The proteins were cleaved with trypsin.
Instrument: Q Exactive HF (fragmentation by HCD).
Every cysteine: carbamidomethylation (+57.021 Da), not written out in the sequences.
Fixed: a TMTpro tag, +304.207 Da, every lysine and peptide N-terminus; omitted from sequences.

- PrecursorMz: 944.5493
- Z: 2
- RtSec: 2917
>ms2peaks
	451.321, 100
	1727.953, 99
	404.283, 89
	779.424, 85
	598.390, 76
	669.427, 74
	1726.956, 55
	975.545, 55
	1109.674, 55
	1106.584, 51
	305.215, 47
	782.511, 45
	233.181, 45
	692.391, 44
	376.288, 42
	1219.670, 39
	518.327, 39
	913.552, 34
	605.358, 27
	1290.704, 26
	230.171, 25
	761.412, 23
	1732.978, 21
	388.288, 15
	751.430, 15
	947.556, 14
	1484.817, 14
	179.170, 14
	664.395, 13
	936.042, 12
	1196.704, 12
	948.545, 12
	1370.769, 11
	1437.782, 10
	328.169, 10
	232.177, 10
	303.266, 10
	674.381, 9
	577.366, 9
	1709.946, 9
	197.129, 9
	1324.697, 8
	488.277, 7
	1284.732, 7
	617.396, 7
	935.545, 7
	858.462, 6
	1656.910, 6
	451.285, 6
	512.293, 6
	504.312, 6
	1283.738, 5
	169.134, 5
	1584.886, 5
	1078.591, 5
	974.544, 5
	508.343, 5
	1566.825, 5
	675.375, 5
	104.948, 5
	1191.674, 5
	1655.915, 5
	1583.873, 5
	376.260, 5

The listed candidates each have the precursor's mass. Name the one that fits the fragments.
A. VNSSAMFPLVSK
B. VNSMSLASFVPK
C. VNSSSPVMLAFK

Option: C; peptide: VNSSSPVMLAFK. Compare the matched b and y ions: 10 for A, 8 for B and 20 for C.

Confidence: 0.99
Explained peaks: int. PV-CO (169.134); int. PV (197.129); cleaved tag (305.215); int. PVM (328.169); a1 (376.288); b1 (404.283); y1 (451.321); int. PVMLA (512.293); b2 (518.327); a3 (577.366); y2 (598.390); b3 (605.358); a4 (664.395); y3 (669.427); b4-H2O (674.381); b4 (692.391); a5 (751.430); b5-H2O (761.412); b5 (779.424); y4 (782.511); b6-H2O (858.462); y5 (913.552); prec-H2O++ (935.545); prec-NH3++ (936.042); a7 (947.556); b7 (975.545); a8 (1078.591); b8 (1106.584); y7 (1109.674); a9 (1191.674); y8 (1196.704); b9 (1219.670); y9 (1283.738); y9 M+1 (1284.732); b10 (1290.704); y10 (1370.769); b11 (1437.782); y11 (1484.817)